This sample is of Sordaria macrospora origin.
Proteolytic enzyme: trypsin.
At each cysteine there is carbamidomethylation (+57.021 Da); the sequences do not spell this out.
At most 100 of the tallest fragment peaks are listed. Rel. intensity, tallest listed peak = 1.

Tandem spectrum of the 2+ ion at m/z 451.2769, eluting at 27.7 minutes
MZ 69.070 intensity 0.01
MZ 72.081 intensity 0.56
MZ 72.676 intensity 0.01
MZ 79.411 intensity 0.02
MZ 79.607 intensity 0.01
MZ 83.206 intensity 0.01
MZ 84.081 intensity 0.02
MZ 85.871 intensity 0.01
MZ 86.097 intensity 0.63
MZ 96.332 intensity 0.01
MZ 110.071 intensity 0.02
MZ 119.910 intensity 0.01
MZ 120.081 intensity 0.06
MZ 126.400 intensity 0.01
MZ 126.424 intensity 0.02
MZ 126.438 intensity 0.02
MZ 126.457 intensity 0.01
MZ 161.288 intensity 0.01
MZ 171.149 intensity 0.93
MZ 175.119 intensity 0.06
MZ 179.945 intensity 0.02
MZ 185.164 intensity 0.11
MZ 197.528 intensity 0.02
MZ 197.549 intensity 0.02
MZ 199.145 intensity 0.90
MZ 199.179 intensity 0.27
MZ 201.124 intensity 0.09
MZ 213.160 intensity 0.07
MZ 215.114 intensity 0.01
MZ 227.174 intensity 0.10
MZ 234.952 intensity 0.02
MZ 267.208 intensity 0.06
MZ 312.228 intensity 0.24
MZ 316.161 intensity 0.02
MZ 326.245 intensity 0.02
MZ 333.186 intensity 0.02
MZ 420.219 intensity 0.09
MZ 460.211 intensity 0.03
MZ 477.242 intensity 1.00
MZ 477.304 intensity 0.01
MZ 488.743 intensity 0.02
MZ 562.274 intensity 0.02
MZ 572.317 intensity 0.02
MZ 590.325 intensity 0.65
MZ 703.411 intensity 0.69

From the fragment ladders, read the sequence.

The precursor sits at m/z 451.2769 with charge 2+, so the neutral mass is 900.539 Da.

y ions in order from the C-terminus, measured from water plus a proton (19.018):
y1 175.119: +156.101 = R
y3 333.186: +158.067 = a gap, perhaps A + S, or G + T
y4 420.219: +87.033 = S
y5 477.242: +57.023 = G
y6 590.325: +113.083 = L/I
y7 703.411: +113.086 = L/I
Remainder from the last y ion to MH+: 198.14 = tentatively V + V

Reading the b ions from the N-terminus, with a proton (1.007) as the start:
b2 199.145: +198.138 = tentatively V + V
b3 312.228: +113.083 = L/I

What the steps support is (198.138 Da)LLGS(158.067 Da)R; they leave the rest open. I and L are not distinguished.

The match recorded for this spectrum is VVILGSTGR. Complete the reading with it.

- VV: calculated 198.137, observed 198.138
- TG: calculated 158.069, observed 158.067
Calculated mass 900.539 Da; observed 900.539 Da.

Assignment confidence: confident
Matched peaks: V immonium = 72.081 | L/I immonium = 86.097 | a2 = 171.149 | y1 = 175.119 | int. VI-CO = 185.164 | b2 = 199.145 | int. IL-CO = 199.179 | int. VI = 213.160 | y2-NH3 = 215.114 | int. IL = 227.174 | b3 = 312.228 | y3-NH3 = 316.161 | int. VIL = 326.245 | y3 = 333.186 | y4 = 420.219 | y5-NH3 = 460.211 | y5 = 477.242 | y6-H2O = 572.317 | y6 = 590.325 | y7 = 703.411